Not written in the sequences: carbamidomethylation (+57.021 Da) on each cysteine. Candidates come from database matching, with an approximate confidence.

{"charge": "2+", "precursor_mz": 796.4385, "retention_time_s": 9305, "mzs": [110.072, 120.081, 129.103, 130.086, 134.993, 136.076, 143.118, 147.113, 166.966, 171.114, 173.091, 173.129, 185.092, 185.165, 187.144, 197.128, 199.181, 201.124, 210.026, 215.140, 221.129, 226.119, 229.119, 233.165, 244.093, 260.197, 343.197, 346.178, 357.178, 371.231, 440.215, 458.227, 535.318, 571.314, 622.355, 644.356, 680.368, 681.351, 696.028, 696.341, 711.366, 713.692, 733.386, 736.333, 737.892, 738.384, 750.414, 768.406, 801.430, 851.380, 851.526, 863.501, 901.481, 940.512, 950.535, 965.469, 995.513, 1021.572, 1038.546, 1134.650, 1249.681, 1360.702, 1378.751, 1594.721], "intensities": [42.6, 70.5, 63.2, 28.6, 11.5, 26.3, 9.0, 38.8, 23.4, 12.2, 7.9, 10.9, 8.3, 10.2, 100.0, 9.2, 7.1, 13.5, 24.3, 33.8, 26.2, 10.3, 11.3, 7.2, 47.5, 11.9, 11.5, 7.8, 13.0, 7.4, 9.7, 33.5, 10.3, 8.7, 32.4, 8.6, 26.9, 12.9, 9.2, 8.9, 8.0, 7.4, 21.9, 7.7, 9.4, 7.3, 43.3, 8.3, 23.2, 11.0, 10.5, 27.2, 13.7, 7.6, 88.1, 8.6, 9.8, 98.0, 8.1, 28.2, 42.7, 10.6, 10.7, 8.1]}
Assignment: TIQN(+0.98)LASIQSFQIK (99%)
Mods: deamidation on N4; Formula: C71H118N18O23; Calculated monoisotopic mass: 1590.8617 Da; Mass error: +0.5 ppm; Backbone bonds with an ion: 11 of 13; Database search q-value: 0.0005; Taxon: Mus musculus; Stretches of unproven order: T1-I2, F11-Q12
Fragment ions:
120.081	imm F
129.103	y1-H2O
130.086	y1-NH3
147.113	y1
173.129	SI-CO internal
187.144	a2
197.128	b2-H2O
201.124	SI internal
215.140	b2
229.119	N(+0.98)L internal
244.093	QN(+0.98) internal
260.197	y2
343.197	b3
357.178	IQN(+0.98) internal
371.231	y3-NH3
440.215	b4-H2O
458.227	b4
535.318	y4
571.314	b5
622.355	y5
680.368	y12-H2O 2+
711.366	b7-H2O
733.386	y6-NH3
750.414	y6
863.501	y7
950.535	y8
1021.572	y9
1134.650	y10
1249.681	y11
1360.702	y12-NH3

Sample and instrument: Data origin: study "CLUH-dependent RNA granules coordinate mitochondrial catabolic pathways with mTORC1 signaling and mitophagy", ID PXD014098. Sample species: Mus musculus. The sample: material: primary hepatocytes; genotype: liver-specific Cluh knockout. Protease: trypsin. Instrument = Q Exactive; fragmentation = HCD.